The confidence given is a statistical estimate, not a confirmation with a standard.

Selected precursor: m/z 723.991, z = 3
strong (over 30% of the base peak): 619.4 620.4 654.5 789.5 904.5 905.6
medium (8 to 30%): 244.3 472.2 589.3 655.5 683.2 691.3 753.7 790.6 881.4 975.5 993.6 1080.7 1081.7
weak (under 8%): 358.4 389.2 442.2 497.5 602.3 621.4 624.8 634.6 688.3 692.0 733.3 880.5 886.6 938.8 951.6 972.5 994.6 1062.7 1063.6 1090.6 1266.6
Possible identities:
1. FFEHFGDLSN[Deamidated]ADAVM[Oxidation]NNPK [0.95]
PTMs: deamidation on N10 and oxidation on M15 | Explained intensity: 75% | Bonds covered: 10 of 18 | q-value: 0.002
Fragment matches:
- 244.3: y2
- 358.4: y3
- 472.2: y4
- 497.5: b8^2+
- 589.3: y11^2+ or b10-18^2+
- 602.3: y5-17
- 619.4: y5
- 620.4: y5 isotope
- 624.8: b11-18^2+
- 691.3: b12^2+
- 789.5: y7
- 790.6: y7 isotope
- 880.5: b7
- 886.6: y8-18
- 904.5: y8
- 905.6: y8 isotope
- 938.8: y17^2+
- 975.5: y9 or b8-18
- 993.6: b8
- 994.6: b8 isotope
- 1080.7: b9
- 1081.7: b9 isotope
- 1090.6: y10
- 1266.6: b11

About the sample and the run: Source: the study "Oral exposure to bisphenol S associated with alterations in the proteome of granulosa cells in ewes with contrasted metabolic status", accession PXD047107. Sample source (organism): Ovis aries. Experimental condition: strain: Ile-de-France; material: granulosa cells from preovulatory follicles; fraction: gel band 4. Proteolysis: trypsin. Tandem mass spectra were obtained on LTQ Orbitrap Velos. Fragments were measured at unit resolution, so match them within 0.5 m/z.